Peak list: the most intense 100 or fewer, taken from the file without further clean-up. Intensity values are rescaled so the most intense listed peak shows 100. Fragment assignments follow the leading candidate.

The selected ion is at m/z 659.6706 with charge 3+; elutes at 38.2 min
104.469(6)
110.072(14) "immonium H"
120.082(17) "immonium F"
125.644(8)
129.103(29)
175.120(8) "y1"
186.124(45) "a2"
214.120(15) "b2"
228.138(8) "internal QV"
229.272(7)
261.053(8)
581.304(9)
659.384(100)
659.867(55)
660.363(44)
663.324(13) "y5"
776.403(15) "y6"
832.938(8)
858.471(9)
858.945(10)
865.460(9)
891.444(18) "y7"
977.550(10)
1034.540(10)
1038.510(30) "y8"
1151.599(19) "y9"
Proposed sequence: NVNVGDQVIFDITHSYR (90%)
Calculated monoisotopic mass: 1975.9752 Da | Intensity explained: 39% | Species: Acididesulfobacillus acetoxydans | Order not shown by the fragments: N1-V2, N3-V8, T13-Y16

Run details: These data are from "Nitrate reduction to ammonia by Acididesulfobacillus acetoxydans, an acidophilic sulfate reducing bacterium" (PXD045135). The biological source of the sample is Acididesulfobacillus acetoxydans. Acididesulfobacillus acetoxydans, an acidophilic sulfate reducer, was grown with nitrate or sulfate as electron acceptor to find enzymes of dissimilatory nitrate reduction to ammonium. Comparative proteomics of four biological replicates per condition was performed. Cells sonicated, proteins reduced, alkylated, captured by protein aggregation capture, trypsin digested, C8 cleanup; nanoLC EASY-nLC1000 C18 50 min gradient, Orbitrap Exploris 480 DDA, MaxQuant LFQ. The sample: strain: DSM 29876; material: cells; medium: anoxic basal medium with glycerol and yeast extract; time: mid-exponential phase; treatment: nitrate as electron acceptor (20 mM nitrate). Protease for the digest: trypsin. Spectra from Orbitrap Exploris 480, fragmentation method HCD.